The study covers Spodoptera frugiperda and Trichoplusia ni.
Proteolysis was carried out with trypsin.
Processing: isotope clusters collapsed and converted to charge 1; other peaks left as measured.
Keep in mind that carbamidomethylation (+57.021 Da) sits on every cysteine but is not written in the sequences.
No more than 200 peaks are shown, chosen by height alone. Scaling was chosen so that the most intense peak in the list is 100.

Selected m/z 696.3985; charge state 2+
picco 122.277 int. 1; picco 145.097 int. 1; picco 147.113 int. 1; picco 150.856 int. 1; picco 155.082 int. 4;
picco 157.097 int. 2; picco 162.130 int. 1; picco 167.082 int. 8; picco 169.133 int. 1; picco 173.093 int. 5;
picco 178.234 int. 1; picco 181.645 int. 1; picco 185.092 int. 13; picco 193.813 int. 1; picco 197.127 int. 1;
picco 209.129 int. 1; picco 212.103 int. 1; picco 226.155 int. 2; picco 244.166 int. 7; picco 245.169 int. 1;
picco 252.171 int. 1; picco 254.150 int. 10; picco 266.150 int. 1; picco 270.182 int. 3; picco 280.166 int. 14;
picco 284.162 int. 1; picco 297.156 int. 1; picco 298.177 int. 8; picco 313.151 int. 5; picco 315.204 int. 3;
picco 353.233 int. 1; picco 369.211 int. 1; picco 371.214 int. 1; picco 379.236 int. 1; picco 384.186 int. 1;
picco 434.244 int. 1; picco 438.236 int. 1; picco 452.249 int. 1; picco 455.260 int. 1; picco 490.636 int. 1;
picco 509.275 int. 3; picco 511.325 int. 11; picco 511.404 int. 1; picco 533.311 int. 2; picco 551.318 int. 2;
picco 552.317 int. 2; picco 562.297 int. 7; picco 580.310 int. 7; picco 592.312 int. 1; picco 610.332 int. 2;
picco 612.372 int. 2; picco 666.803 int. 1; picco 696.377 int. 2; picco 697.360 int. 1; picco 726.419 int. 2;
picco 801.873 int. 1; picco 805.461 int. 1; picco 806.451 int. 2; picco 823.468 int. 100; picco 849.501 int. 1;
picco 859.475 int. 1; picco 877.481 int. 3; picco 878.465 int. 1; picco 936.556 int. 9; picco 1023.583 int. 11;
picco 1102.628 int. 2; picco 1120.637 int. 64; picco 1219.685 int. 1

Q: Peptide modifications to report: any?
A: None to report.

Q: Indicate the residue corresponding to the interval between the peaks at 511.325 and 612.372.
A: The residue matching the gap of 101.047 is threonine (T), residue mass 101.048.

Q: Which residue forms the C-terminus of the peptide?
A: Lysine (K).

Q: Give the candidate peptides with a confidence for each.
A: ATVPSIPNTPVAPK
P(correct): 0.99

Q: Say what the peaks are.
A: 823.468 [y8] | 1120.637 [y11] | 185.092 [int(PS)] | 1023.583 [y10] | 511.325 [y5] | 254.150 [b3-H2O] | 936.556 [y9] | 167.082 [int(PS-H2O)] | 298.177 [y3-NH3] | 244.166 [y2] | 580.310 [int(PNTPVA)] | 173.093 [b2] | 313.151 [int(PNT)] | 155.082 [b2-H2O] | 509.275 [int(PSIPN)] | 315.204 [y3] | 612.372 [y6] | 1102.628 [y11-H2O] | 157.097 [int(PS-CO)] | 726.419 [y7] | 226.155 [y2-H2O] | 551.318 [b6-H2O] | 147.113 [y1] | 369.211 [b4] | 805.461 [y8-H2O] | 145.097 [a2] | 245.169 [y2 isotope] | 266.150 [int(VPS-H2O)] | 284.162 [int(VPS)] | 438.236 [b5-H2O] | 212.103 [int(PN)] | 169.133 [int(VP-CO)] | 197.127 [int(VP)]